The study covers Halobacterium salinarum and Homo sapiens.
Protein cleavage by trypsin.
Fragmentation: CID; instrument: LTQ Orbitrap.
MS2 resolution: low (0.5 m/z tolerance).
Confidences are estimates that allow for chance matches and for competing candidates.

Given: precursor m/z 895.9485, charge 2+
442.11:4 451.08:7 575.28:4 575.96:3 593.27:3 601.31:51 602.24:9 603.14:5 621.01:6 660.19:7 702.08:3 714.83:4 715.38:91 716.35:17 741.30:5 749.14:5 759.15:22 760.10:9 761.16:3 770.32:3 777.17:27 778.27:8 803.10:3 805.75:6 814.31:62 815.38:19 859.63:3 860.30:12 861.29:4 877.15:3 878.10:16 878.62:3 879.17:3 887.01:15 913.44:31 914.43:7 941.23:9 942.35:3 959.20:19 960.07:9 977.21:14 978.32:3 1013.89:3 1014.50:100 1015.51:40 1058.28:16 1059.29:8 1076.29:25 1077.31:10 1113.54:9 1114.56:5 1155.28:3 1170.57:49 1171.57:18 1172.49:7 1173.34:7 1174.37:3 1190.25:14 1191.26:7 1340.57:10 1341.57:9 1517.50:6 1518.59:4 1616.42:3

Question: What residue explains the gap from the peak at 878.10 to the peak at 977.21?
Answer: It works out to 99.11, which fits valine (V) (residue mass 99.07).

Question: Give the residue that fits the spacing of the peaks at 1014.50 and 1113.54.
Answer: A residue mass of 99.07, that of valine (V), matches the observed gap of 99.04.

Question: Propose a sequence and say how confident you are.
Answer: {"YGDDGLGVTVVNPTEVR": "99%"}

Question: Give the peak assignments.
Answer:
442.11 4 ?
451.08 7 b4
575.28 4 ?
575.96 3 ?
593.27 3 a6
601.31 51 y5
602.24 9 y5 isotope
603.14 5 ?
621.01 6 b6
660.19 7 b7-H2O
702.08 3 ?
714.83 4 ?
715.38 91 y6
716.35 17 y6 isotope
741.30 5 ?
749.14 5 a8
759.15 22 b8-H2O
760.10 9 b8-H2O isotope
761.16 3 ?
770.32 3 ?
777.17 27 b8
778.27 8 b8 isotope
803.10 3 ?
805.75 6 ?
814.31 62 y7
815.38 19 y7 isotope
859.63 3 ?
860.30 12 b9-H2O
861.29 4 b9-H2O isotope
877.15 3 ?
878.10 16 b9
878.62 3 ?
879.17 3 ?
887.01 15 p-H2O 2+
913.44 31 y8
914.43 7 y8 isotope
941.23 9 ?
942.35 3 ?
959.20 19 b10-H2O
960.07 9 b10-H2O isotope
977.21 14 b10
978.32 3 b10 isotope
1013.89 3 ?
1014.50 100 y9
1015.51 40 y9 isotope
1058.28 16 b11-H2O
1059.29 8 b11-H2O isotope
1076.29 25 b11
1077.31 10 b11 isotope
1113.54 9 y10
1114.56 5 y10 isotope
1155.28 3 ?
1170.57 49 y11
1171.57 18 y11 isotope
1172.49 7 ?
1173.34 7 b12-NH3
1174.37 3 b12-NH3 isotope
1190.25 14 b12
1191.26 7 b12 isotope
1340.57 10 y13
1341.57 9 y13 isotope
1517.50 6 b15
1518.59 4 b15 isotope
1616.42 3 ?

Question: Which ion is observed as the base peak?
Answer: m/z 1014.50 is due to y9, that is, the last 9 residues (TVVNPTEVR), charge 1+.